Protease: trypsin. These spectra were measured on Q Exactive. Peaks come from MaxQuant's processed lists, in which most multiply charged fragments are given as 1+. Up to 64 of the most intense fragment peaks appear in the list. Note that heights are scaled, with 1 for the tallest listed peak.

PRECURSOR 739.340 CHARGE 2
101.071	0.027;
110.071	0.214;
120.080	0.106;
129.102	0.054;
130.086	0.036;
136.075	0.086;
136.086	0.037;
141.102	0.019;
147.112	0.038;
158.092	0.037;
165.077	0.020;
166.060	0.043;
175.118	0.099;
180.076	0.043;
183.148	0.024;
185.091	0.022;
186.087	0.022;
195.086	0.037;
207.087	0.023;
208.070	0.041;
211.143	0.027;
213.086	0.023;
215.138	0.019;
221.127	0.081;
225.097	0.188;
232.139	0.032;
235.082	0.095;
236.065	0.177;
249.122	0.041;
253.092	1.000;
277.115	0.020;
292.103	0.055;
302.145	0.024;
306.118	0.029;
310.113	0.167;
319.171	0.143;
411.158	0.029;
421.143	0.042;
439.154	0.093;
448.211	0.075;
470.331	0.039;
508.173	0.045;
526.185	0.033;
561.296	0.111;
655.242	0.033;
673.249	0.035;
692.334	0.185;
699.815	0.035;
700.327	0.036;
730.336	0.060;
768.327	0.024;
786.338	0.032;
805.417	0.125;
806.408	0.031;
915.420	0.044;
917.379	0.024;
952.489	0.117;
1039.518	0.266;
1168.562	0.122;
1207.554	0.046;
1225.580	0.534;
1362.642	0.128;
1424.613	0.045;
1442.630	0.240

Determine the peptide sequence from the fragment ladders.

Converting the precursor at m/z 739.340 (2+) to neutral mass gives 1476.665 Da.

From the C-terminus, the y series, with water plus one proton (19.018) as its origin:
y1 175.118: +156.100 = R
y2 232.139: +57.021 = G
y3 319.171: +87.032 = S
y4 448.211: +129.040 = E
y5 561.296: +113.085 = L/I
y6 692.334: +131.038 = M
y7 805.417: +113.083 = L/I
y8 952.489: +147.072 = F
y9 1039.518: +87.029 = S
y10 1168.562: +129.044 = E
y11 1225.580: +57.018 = G
y12 1362.642: +137.062 = H
The gap from the last y ion to the whole peptide (MH+) is 115.03, which corresponds to D

From the N-terminus, the b series, with one proton (1.007) as its origin:
b2 253.092: +252.085 = possibly D + H
b3 310.113: +57.021 = G
b4 439.154: +129.041 = E
b5 526.185: +87.031 = S
b6 673.249: +147.064 = F
b7 786.338: +113.089 = L/I
b8 917.379: +131.041 = M

The matched sequence, DHGESFLMLESGR, has a theoretical mass of 1476.667 Da. Caveat: nothing in these steps tells L from I.

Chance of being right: 0.99
Peak identities: 175.118 y1+, 232.139 y2+, 319.171 y3+, 448.211 y4+, 561.296 y5+, 692.334 y6+, 805.417 y7+, 952.489 y8+, 1039.518 y9+, 1168.562 y10+, 1225.580 y11+, 1362.642 y12+, 253.092 b2+, 310.113 b3+, 439.154 b4+, 526.185 b5+, 673.249 b6+, 786.338 b7+, 917.379 b8+, 158.092 y1-NH3+, 302.145 y3-NH3+, 235.082 b2-H2O+, 292.103 b3-H2O+, 421.143 b4-H2O+, 508.173 b5-H2O+, 655.242 b6-H2O+, 768.327 b7-H2O+, 225.097 a2+, 411.158 a4+, 730.336 prec-H2O++, 195.086 HG internal, 110.071 imm(H), 120.080 imm(F)